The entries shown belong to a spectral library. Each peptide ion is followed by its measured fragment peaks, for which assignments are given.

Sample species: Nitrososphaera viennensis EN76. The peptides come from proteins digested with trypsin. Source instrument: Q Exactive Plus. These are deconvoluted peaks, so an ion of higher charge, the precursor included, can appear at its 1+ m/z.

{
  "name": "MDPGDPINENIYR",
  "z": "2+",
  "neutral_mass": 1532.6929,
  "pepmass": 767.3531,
  "msms": [[108.271, 70], [109.099, 51], [110.072, 101], [122.866, 81], [129.102, 320], [130.064, 63], [132.863, 56], [136.075, 68, "imm Y"], [148.005, 53], [164.931, 52], [175.119, 215, "y1"], [183.149, 55], [213.087, 63], [270.108, 999, "internal DPG"], [301.131, 156], [338.184, 64, "y2"], [385.136, 59, "internal DPGD"], [502.165, 79], [620.871, 67], [640.249, 61], [644.319, 114, "y11^2"], [694.344, 96, "y5"], [808.388, 291, "y6"], [974.923, 68], [982.530, 82], [1018.532, 918, "y8"], [1019.522, 306], [1190.560, 98, "y10"]]
}
Chance of being right: 99%

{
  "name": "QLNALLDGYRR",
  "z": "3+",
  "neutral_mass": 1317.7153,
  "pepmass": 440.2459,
  "msms": [[97.424, 48], [101.071, 80, "a1"], [103.874, 44], [112.088, 102, "imm R-NH3"], [114.091, 42], [115.762, 43], [119.216, 53], [120.080, 80], [129.066, 50], [141.066, 101], [158.093, 140, "y1-NH3"], [175.119, 280, "y1"], [186.087, 143, "internal NA"], [196.145, 476], [197.129, 831], [214.156, 272, "a2"], [223.462, 75], [224.140, 133, "b2-H2O"], [225.124, 51, "b2-NH3"], [242.999, 53], [254.150, 67], [276.156, 999, "y4^2"], [299.171, 78, "internal LNA"], [338.183, 76, "b3-H2O"], [339.166, 301, "b3-NH3"], [390.211, 261, "y6^2"], [394.118, 43], [409.221, 49, "b4-H2O"], [446.752, 276, "y7^2"], [465.746, 43], [530.782, 109, "y9-NH3^2"], [534.277, 56, "y4-NH3"], [544.776, 100], [630.331, 46], [839.787, 61], [919.863, 50], [963.533, 225, "y8"], [1077.575, 586, "y9"], [1300.716, 379]]
}
Chance of being right: 99%

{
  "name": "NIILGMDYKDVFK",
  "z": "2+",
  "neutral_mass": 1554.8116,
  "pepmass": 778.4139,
  "msms": [[120.081, 33, "imm F"], [129.102, 148, "y1-H2O"], [130.086, 34, "y1-NH3"], [136.076, 13, "imm Y"], [141.102, 21], [147.113, 85, "y1"], [155.118, 36], [175.118, 14], [183.112, 83], [199.180, 95, "internal II-CO"], [200.139, 999, "a2"], [223.344, 11], [227.175, 60, "internal II"], [228.134, 921, "b2"], [244.166, 12], [292.164, 15, "internal YK"], [294.181, 71, "y2"], [296.199, 15], [313.224, 15, "a3"], [327.202, 13], [341.218, 449, "b3"], [393.250, 29, "y3"], [508.275, 37, "y4"], [551.763, 10, "y9^2"], [608.311, 22, "y10^2"], [636.377, 28, "y5"], [664.853, 59, "y11^2"], [710.280, 14], [799.436, 79, "y6"], [809.353, 57], [914.458, 68, "y7"], [922.434, 57], [936.449, 16], [956.415, 37], [1035.517, 42], [1045.500, 50, "y8"], [1069.498, 23], [1102.525, 497, "y9"], [1163.557, 14], [1182.591, 13], [1215.609, 428, "y10"], [1328.692, 247, "y11"]]
}
Chance of being right: 99%

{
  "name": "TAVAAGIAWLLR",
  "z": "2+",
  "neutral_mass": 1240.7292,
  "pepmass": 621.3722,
  "msms": [[86.097, 293, "imm L/I"], [92.655, 49], [97.416, 53], [98.380, 47], [104.195, 45], [107.598, 49], [113.112, 53], [129.102, 116], [143.118, 57, "internal AV-CO"], [145.098, 305, "a2"], [168.649, 55], [171.078, 83], [171.113, 120, "internal AV"], [173.092, 999, "b2"], [175.120, 133, "y1"], [272.381, 47], [286.761, 49], [296.461, 58], [343.195, 56, "b4"], [505.497, 67], [658.405, 384, "y5"], [771.489, 105, "y6"], [828.507, 606, "y7"], [881.517, 54], [899.545, 772, "y8"], [970.582, 688, "y9"], [971.572, 63], [977.159, 70], [1069.648, 113, "y10"]]
}
Chance of being right: 99%